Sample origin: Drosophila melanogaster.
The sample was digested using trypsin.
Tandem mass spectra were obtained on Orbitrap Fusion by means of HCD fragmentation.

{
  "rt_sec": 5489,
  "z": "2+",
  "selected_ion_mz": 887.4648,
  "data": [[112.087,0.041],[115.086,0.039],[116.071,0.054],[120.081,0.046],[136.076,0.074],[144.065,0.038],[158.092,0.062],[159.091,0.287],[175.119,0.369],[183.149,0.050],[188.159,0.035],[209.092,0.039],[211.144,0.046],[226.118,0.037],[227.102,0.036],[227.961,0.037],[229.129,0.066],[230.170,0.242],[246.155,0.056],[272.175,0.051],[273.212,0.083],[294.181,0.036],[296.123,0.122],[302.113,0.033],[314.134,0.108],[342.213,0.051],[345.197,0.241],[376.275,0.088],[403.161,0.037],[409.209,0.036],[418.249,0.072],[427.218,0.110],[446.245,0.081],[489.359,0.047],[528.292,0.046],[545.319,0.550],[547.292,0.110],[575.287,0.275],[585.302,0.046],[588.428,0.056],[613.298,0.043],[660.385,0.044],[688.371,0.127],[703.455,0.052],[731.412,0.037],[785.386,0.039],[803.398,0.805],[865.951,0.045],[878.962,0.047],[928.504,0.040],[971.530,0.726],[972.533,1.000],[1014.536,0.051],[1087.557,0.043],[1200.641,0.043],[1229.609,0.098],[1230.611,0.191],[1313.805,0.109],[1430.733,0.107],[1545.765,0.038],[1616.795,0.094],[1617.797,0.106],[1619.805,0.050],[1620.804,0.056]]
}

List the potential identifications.
- (tmt)-DTELDPLTDWLAR	99%

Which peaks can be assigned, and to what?
112.087 = immonium R-NH3, 158.092 = y1-NH3, 159.091 = immonium W, 175.119 = y1, 183.149 = int(PL-CO), 211.144 = int(PL), 229.129 = y2-NH3, 230.170 = whole tag, 246.155 = y2, 302.113 = int(DW), 342.213 = y3-NH3, 345.197 = b1, 403.161 = int(TDW), 418.249 = a2, 427.218 = int(DPLT), 446.245 = b2, 528.292 = y4-NH3, 545.319 = y4, 547.292 = a3, 575.287 = b3, 613.298 = int(PLTDW), 688.371 = b4, 785.386 = b5-H2O, 803.398 = b5, 971.530 = y8, 1229.609 = b9

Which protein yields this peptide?
Signal recognition particle receptor subunit beta (Q6IDG2), residues 254 to 266 (other genes whose proteins hold it: 1).

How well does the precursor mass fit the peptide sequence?
Theoretical m/z = 887.4647, thus error = +0.2 ppm.

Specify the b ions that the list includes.
b1, b2, b3, b4, b5 and b9.